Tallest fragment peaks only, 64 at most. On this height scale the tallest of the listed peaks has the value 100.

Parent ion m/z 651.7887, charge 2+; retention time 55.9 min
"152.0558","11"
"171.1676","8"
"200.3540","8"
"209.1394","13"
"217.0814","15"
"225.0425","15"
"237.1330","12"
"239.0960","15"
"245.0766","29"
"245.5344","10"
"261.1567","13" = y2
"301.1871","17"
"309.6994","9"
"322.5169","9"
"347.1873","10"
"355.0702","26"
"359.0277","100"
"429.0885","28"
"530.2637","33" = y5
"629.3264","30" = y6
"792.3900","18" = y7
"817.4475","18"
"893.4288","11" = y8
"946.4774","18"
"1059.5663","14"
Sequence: FDM(+15.99)TYVGPDNK
ID confidence: 0.99
Modifications: oxidation on M3 | Molecular formula: C57H83N13O20S | Theoretical neutral mass: 1301.5598 Da | Protein: Threonine--tRNA ligase (thrS, O67583) | Order not shown by the fragments: F1-M3, G7-D9, N10-K11

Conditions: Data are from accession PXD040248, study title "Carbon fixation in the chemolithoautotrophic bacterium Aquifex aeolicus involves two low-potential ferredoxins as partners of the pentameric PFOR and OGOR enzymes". Species: Aquifex aeolicus. The enzyme used for digestion was trypsin. The instrument in this experiment was Q Exactive; ions were fragmented by HCD.